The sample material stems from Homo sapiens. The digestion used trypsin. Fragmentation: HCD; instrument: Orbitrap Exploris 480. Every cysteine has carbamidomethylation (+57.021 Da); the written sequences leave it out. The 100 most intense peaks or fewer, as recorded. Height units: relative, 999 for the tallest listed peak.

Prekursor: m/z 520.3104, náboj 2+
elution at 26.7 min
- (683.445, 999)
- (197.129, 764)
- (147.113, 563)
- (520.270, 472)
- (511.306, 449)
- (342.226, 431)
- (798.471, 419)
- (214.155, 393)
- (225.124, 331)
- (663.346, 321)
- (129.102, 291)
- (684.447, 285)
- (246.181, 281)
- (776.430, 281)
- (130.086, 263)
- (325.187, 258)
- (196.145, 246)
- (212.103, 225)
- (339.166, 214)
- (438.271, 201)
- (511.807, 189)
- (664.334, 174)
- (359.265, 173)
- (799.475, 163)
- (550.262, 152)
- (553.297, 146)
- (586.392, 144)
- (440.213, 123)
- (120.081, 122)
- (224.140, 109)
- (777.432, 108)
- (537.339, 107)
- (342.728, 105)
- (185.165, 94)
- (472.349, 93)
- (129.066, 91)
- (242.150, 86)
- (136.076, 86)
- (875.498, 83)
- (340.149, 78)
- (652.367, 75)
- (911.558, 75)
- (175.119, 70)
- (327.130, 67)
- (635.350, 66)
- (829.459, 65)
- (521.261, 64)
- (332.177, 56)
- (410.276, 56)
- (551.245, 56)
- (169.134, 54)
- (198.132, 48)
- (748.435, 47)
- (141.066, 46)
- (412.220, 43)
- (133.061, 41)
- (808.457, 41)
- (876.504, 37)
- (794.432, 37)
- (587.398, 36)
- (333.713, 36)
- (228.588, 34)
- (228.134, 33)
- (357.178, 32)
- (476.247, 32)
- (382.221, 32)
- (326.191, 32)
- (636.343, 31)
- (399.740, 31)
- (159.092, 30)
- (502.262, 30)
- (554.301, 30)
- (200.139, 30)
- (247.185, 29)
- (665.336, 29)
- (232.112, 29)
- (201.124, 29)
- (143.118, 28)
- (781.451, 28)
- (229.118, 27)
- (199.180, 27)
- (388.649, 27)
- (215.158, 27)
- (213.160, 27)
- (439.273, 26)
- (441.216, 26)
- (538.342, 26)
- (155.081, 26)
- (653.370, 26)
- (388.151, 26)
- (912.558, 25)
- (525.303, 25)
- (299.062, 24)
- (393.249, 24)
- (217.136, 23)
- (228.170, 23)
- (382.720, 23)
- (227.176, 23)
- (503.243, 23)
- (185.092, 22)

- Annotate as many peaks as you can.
  - 147.113: y1 +K
- 246.181: y2 +V
- 359.265: y3 +L
- 472.349: y4 +L
- 586.392: y5 +N
- 683.445: y6 +P
- 342.226: y6^2
- 798.471: y7 +D
- 399.740: y7^2
- 911.558: y8 +L
- 242.150: b2 +QL
- 357.178: b3 +D
- 129.102: y1-18
- 130.086: y1-17
- 228.170: y2-18
- 333.713: y6-17^2
- 781.451: y7-17
- 224.140: b2-18
- 225.124: b2-17
- 339.166: b3-18
- 340.149: b3-17
- 550.262: b5-18
- 551.245: b5-17
- 663.346: b6-18
- 664.334: b6-17
- 776.430: b7-18
- 875.498: b8-18
- 214.155: a2
- 511.306: precursor-18^2
- 185.165: int LV-28
- 199.180: int LL-28
- 200.139: int NL-28
- 201.124: int LD-28
- 212.103: int PN
- 213.160: int LV
- 227.176: int LL
- 228.134: int NL
- 229.118: int LD
- 325.187: int PNL
- 327.130: int DPN
- 438.271: int PNLL
- 440.213: int LDPN
- 537.339: int PNLLV
- 215.158: a2 iso1
- 247.185: y2 iso1
- 326.191: int PNL iso1
- 342.728: y6^2 iso1
- 439.273: int PNLL iso1
- 441.216: int LDPN iso1
- 511.807: precursor-18^2 iso1
- 538.342: int PNLLV iso1
- 587.398: y5 iso1
- 665.336: b6-17 iso1
- 684.447: y6 iso1
- 777.432: b7-18 iso1
- 799.475: y7 iso1
- 876.504: b8-18 iso1
- 912.558: y8 iso1

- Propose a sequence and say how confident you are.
  QLDPNLLVK
Confidence: firm, 99%

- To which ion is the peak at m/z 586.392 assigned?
  m/z 586.392 = y5; the last 5 residues (NLLVK), charge 1+.